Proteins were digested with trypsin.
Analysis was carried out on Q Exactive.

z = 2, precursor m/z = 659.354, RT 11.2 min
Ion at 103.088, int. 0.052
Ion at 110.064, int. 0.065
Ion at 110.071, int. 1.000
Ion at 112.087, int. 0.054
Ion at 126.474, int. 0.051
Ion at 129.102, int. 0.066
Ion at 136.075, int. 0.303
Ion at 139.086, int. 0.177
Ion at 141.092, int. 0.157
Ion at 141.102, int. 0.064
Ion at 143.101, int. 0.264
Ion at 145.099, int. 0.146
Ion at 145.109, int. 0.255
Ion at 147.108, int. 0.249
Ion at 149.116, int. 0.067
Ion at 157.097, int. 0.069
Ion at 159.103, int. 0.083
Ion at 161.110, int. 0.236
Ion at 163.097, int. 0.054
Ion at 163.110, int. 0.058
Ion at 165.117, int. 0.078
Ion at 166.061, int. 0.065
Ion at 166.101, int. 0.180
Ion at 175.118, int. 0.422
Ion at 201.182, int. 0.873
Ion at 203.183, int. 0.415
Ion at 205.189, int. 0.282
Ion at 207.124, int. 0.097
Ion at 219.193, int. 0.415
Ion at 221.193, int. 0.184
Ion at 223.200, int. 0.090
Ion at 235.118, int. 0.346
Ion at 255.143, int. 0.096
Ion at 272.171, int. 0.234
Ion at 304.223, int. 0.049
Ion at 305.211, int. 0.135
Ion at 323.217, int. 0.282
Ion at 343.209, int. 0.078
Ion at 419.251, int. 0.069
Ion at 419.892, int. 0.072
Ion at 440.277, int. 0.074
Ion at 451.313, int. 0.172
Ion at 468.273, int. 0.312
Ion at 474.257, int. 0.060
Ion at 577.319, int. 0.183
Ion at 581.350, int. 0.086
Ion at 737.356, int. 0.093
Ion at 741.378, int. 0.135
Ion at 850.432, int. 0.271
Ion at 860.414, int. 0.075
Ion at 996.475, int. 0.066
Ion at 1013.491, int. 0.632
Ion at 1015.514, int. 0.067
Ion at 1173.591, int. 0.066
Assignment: [iTRAQ8plex]-YIC[Carbamidomethyl]PHAPR
Conf.: 95%
PTMs: an iTRAQ 8-plex tag on the N-terminus and carbamidomethylation on C3 | Formula: C52[13C]7H92N17[15N]O14S | Calculated mass: 1316.6966 Da | Backbone bonds with an ion: 6 of 7 | Precursor neutral mass: 1316.693 Da
Labelled peaks: y1 = 175.12, y2 = 272.17, y3 = 343.21, y5 = 577.32, y6 = 737.36, y7 = 850.43, b1 = 468.27, b2 = 581.35, b3 = 741.38, y2-17 = 255.14, a1 = 440.28, imm(H) = 110.07, imm(R-17) = 112.09, imm(Y) = 136.08, cleaved tag = 305.21